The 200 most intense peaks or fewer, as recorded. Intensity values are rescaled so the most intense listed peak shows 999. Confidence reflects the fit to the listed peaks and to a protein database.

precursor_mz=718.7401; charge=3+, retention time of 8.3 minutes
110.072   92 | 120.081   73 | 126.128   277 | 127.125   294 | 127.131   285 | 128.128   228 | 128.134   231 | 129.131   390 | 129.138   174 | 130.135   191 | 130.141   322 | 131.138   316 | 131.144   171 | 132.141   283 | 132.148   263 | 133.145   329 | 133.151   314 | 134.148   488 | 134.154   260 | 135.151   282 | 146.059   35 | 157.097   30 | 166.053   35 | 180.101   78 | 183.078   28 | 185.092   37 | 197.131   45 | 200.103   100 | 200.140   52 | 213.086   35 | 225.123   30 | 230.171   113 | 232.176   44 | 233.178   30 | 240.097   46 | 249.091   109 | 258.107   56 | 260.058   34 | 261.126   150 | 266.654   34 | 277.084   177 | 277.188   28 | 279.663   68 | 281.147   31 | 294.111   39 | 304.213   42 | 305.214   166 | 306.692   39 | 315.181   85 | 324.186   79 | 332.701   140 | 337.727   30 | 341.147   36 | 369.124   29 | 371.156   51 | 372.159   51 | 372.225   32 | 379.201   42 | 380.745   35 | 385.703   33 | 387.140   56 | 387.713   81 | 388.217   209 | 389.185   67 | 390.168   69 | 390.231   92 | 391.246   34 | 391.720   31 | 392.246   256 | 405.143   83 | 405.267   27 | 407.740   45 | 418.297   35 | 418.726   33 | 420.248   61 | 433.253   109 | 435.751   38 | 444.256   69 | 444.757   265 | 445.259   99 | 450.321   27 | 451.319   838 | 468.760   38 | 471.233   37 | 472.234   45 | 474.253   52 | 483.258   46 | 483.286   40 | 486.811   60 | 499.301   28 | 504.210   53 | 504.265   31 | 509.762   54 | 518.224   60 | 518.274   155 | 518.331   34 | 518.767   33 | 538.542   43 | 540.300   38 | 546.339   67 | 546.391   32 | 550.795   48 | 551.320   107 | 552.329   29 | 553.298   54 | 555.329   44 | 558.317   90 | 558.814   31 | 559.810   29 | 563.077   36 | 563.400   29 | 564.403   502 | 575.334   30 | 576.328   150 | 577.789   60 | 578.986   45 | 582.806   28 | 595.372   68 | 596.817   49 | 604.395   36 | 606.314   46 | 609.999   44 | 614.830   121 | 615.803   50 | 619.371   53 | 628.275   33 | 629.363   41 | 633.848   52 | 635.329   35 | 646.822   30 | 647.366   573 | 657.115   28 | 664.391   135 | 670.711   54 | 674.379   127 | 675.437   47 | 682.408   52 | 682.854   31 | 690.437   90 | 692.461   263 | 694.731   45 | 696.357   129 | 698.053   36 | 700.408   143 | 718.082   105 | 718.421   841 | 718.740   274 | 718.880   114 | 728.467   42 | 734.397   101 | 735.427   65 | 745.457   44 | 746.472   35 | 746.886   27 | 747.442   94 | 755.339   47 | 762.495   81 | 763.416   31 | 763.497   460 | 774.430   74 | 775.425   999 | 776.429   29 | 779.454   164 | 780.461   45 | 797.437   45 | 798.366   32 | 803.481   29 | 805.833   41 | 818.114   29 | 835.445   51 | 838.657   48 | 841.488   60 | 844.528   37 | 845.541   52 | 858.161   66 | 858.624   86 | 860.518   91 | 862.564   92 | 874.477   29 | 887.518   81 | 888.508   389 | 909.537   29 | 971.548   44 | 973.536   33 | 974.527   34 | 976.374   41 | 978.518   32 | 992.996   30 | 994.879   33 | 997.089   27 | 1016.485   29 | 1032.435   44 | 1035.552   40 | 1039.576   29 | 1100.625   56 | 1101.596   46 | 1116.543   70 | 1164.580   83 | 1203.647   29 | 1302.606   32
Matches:
1. (tmtpro)-SPSAQLM(ox)EQVAQLK(tmtpro)	99%
Theoretical neutral mass: 2153.2011 Da | Mass error: -1.2 ppm | Share of listed intensity explained: 57% | Backbone bonds with an ion: 12 of 13 | Protein: Dynactin subunit 1 (DCTN1, Q14203) | Taxon: Homo sapiens | Measured neutral mass: 2153.198 Da | Order not shown by the fragments: P2-S3
Fragment matches: 126.128: tag reporter, 127.125: tag reporter, 127.131: tag reporter, 128.128: tag reporter, 128.134: tag reporter, 129.131: tag reporter, 129.138: tag reporter, 130.135: tag reporter, 130.141: tag reporter, 131.138: tag reporter, 131.144: tag reporter, 132.141: tag reporter, 132.148: tag reporter, 133.145: tag reporter, 133.151: tag reporter, 134.148: tag reporter, 134.154: tag reporter, 135.151: tag reporter, 157.097: PS-CO internal, 185.092: PS internal, 200.103: AQ internal, 240.097: EQ-H2O internal, 249.091: M(ox)E-CO internal, 258.107: EQ internal, 261.126: LM(ox) internal, 277.084: M(ox)E internal, 305.214: intact tag, 372.159: LM(ox)E-H2O internal, 389.185: QLM(ox) internal, 390.168: LM(ox)E internal, 392.246: b1+, 405.143: M(ox)EQ internal, 451.319: y1+, 504.210: M(ox)EQV internal, 518.224: QLM(ox)E internal, 546.391: y2-H2O+, 558.317: b3-H2O+, 564.403: y2+, 576.328: b3+, 619.371: a4+, 633.848: y8++, 647.366: b4+, 675.437: y3-NH3+, 692.461: y3+, 718.740: precursor+++, 746.472: y4-NH3+, 763.497: y4+, 775.425: b5+, 776.429: b5+ isotope, 845.541: y5-NH3+, 860.518: a6+, 862.564: y5+, 888.508: b6+, 971.548: b7-CH4SO+, 1035.552: b7+, 1164.580: b8+

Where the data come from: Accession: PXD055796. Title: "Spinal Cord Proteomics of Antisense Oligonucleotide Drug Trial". Organism of origin: Homo sapiens. The sample: run type: fraction series; material: spinal cord tissue; extract: high-pH reversed-phase peptide fraction; fraction: 06. Proteins were digested with trypsin. Fragmentation was carried out by HCD, with Orbitrap Astral as the instrument.